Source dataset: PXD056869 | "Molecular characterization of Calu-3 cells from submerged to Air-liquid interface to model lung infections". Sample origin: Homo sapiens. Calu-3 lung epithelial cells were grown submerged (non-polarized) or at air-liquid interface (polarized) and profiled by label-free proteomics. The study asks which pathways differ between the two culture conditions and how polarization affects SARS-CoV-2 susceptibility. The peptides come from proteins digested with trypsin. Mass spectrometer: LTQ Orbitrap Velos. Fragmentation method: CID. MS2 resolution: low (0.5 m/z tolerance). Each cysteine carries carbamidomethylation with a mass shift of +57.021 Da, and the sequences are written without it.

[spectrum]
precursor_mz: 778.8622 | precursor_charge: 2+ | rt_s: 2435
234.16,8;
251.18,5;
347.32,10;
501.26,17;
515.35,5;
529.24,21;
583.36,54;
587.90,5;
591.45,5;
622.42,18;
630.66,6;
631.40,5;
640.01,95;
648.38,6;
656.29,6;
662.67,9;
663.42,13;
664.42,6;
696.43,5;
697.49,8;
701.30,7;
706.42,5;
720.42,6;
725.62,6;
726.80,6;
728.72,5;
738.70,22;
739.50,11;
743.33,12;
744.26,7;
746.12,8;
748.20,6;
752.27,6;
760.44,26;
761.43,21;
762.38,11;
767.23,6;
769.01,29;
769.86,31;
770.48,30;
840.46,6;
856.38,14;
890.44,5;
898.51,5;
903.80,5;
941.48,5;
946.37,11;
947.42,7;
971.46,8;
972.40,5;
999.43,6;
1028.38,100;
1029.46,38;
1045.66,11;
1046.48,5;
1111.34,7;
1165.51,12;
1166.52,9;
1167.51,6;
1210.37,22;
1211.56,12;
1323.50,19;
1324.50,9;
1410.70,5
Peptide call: YDLHGDCSYVLSK
Chance of being right: 99%
Modified residues: only the fixed ones
Molecular formula: C68H101N17O23S
Calculated monoisotopic mass: 1555.6977 Da
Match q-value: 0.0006
Taxon: Homo sapiens
Order not shown by the fragments: S8-Y9
Labelled peaks: 234.16 is y2, 251.18 is a2, 347.32 is y3, 501.26 is a4, 529.24 is b4, 583.36 is y10^2+, 591.45 is y5-H2O, 640.01 is y11^2+, 696.43 is y6, 697.49 is y12^2+, 701.30 is b6, 769.86 is precursor-H2O^2+, 856.38 is y7, 971.46 is y8, 972.40 is y8 13C, 1028.38 is y9, 1029.46 is y9 13C, 1111.34 is b9, 1165.51 is y10, 1166.52 is y10 13C, 1210.37 is b10, 1211.56 is b10 13C, 1323.50 is b11, 1324.50 is b11 13C, 1410.70 is b12